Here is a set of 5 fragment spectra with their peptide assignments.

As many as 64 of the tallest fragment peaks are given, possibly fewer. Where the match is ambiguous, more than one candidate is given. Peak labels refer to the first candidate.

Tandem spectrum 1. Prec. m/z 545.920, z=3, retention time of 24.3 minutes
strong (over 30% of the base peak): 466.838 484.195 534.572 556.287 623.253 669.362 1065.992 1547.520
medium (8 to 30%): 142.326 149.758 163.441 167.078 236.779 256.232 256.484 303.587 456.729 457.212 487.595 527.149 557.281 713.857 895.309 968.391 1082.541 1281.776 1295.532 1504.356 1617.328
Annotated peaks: y5 623.253; y8(2+) 484.195; b4 457.212; b5 556.287; b6 669.362; b8(2+) 456.729; b10-H2O 1082.541
Possible identities: {"RDGQVINETSQHHD": "probable, 90%"}
Bond coverage: 5 of 13
Organism: Homo sapiens

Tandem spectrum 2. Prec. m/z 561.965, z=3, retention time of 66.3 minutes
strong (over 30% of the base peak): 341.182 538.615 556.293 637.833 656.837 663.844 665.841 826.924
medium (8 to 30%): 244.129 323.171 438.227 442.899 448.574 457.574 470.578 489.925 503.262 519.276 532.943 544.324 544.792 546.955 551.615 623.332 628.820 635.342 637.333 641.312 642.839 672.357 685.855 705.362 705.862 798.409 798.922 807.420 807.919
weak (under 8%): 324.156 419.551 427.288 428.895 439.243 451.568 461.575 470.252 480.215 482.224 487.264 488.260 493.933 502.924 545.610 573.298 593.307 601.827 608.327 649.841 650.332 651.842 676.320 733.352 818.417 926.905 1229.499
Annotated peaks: y3 244.129; y4 341.182; y7 637.333; b3 323.171; precursor-NH3(3+) 556.293
Possible identities: {"PQPPPPPPPAAAQPPPGA": "probable, 90%"}
Bond coverage: 4 of 17
Organism: Homo sapiens

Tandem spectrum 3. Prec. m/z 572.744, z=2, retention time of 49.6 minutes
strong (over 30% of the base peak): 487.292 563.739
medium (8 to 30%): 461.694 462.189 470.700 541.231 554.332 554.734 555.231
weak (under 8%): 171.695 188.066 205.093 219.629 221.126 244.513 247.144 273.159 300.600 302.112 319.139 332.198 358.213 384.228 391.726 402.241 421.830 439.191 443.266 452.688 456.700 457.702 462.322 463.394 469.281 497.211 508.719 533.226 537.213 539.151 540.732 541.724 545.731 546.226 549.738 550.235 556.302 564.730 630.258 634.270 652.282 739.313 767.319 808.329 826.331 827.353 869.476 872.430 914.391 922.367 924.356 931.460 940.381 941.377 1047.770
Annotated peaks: y2 319.139; y5 630.258; y6 767.319; y7 914.391; y7(2+) 457.702; b5 652.282; b6 739.313; b8 940.381; b8(2+) 470.700; y2-NH3 302.112; b4-H2O 497.211; b5-H2O 634.270; b7-H2O 808.329; b8-H2O 922.367; b8-H2O(2+) 461.694; b8-NH3(2+) 462.189; precursor-H2O(2+) 563.739; b8 iso1 941.377
Possible identities: {"ETFHHSSNW": "confident, 99%"}
Bond coverage: 7 of 8
Organism: Homo sapiens

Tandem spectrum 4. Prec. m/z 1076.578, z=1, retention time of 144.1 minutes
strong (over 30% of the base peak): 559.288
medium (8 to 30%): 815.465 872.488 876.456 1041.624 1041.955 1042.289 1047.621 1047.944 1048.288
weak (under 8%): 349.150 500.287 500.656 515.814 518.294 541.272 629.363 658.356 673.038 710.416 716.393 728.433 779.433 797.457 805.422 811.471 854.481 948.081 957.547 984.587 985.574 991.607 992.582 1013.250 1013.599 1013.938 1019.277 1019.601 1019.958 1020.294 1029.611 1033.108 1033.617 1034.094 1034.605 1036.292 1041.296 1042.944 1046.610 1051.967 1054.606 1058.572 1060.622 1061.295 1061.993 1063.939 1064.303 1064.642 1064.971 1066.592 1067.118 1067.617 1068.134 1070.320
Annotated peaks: y3 349.150; y5 559.288; y6 658.356; y7 805.422; y8 876.456; b5 518.294; b7 728.433; b8 815.465; b9 872.488; y5-H2O 541.272; b5-H2O 500.287; b7-H2O 710.416; b8-H2O 797.457; b9-H2O 854.481; precursor-H2O 1058.572
Possible identities: {"TVAFVPISGW": "confident, 99%"}
Bond coverage: 7 of 9

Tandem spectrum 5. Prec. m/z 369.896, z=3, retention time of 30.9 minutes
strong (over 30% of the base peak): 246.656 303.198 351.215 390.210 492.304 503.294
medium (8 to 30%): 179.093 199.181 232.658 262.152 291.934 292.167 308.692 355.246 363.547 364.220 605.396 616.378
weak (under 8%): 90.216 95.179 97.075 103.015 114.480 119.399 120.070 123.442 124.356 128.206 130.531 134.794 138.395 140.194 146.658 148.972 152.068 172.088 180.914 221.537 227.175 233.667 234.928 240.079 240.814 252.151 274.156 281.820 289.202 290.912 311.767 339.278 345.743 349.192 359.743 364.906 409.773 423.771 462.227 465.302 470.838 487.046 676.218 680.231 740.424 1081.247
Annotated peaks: y2 262.152; y3 390.210; y4 503.294; y4(2+) 252.151; y5 616.378; y5(2+) 308.692; b3 355.246; b4 492.304; b4(2+) 246.656; b5(2+) 303.198; b6(2+) 359.743; b7(2+) 423.771; precursor-NH3(3+) 364.220; int II-CO 199.181; int II 227.175
Possible identities: {"RVVHIIQSR": "confident, 99%"}
Bond coverage: 5 of 8

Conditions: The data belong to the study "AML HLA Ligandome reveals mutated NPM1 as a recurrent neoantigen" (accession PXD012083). The sample analysed here came from Homo sapiens. The samples were not digested with a protease. Acquired with CID fragmentation.